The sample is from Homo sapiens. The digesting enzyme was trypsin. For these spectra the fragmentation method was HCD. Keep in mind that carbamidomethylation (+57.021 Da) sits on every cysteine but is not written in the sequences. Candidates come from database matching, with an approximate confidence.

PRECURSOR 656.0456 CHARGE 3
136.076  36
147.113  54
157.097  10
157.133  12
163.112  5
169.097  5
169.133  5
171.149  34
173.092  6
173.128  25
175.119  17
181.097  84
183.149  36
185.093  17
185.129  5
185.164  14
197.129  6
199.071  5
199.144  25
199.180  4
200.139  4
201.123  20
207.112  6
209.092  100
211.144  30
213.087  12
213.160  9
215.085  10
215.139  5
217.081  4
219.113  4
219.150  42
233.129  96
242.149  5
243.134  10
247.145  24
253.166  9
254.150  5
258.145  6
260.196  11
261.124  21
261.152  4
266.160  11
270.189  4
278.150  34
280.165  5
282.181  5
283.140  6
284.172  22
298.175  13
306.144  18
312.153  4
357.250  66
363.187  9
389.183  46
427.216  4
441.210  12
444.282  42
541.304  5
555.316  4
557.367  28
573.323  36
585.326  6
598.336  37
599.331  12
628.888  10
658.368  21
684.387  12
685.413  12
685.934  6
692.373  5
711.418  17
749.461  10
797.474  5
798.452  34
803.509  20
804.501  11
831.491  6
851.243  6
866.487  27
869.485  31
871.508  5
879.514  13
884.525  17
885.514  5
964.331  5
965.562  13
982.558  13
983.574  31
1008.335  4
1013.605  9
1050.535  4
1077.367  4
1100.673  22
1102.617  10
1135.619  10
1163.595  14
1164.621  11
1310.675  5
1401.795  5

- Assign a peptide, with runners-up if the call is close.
  #1 (pyro)-QPPYQLRPSLFVLSPIK, high, 99%

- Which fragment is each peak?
  * 136.076 = Y immonium
* 147.113 = y1
* 181.097 = a2
* 209.092 = b2
* 260.196 = y2
* 278.150 = a3
* 280.165 = internal PSL-H2O
* 298.175 = internal PSL
* 306.144 = b3
* 357.250 = y3
* 389.183 = internal PYQ
* 444.282 = y4
* 557.367 = y5
* 628.888 = y11++
* 658.368 = internal PYQLR
* 749.461 = y13++
* 803.509 = y7
* 879.514 = y15++
* 1050.535 = b9
* 1100.673 = y10
* 1310.675 = b11

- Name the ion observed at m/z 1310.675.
  The m/z 1310.675 peak is b11, meaning the first 11 residues (QPPYQLRPSLF), charge 1+.

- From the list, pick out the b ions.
  b2, b3, b9 and b11.